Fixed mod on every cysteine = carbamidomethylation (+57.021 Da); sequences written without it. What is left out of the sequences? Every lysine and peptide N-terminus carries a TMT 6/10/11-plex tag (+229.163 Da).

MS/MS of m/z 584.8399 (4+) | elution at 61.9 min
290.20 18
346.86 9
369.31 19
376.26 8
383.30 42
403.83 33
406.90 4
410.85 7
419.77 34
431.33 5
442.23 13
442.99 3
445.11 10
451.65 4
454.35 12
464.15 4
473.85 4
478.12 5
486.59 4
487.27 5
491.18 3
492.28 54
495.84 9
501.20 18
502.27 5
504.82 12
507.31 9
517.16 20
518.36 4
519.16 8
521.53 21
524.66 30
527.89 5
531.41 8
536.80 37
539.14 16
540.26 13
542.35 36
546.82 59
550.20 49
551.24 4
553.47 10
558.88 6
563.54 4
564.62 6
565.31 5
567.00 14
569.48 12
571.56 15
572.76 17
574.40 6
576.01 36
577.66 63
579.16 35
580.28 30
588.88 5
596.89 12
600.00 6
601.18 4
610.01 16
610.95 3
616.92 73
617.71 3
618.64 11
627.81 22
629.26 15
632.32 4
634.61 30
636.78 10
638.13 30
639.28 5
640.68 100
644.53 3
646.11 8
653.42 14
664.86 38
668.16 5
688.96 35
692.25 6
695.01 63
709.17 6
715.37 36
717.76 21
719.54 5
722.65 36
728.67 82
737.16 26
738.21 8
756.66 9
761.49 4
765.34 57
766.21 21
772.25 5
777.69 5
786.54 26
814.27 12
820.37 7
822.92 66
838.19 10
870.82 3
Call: LVHINTTALLEHPEYK
Est. probability: 99%
Mods: only the fixed ones; Explained intensity: 20%; Bonds covered: 11 of 15; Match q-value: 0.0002; Neutral mass: 2335.330 Da; Order not shown by the fragments: L1-V2, E11-H12, P13-Y15
Assigned peaks:
  376.26 y1
  765.34 y4
  629.26 y8^2+
  664.86 y9^2+
  715.37 y10^2+
  822.92 y12^2+
  442.23 b2
  290.20 b3^2+
  346.86 b4^2+
  403.83 b5^2+
  454.35 b6^2+
  504.82 b7^2+
  596.89 b9^2+
  653.42 b10^2+
  786.54 b12^2+

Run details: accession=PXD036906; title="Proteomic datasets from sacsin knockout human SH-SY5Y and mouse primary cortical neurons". The analysed material came from Mus musculus. enzyme=trypsin. Acquired with CID fragmentation. Fragment tolerance: 0.5 m/z.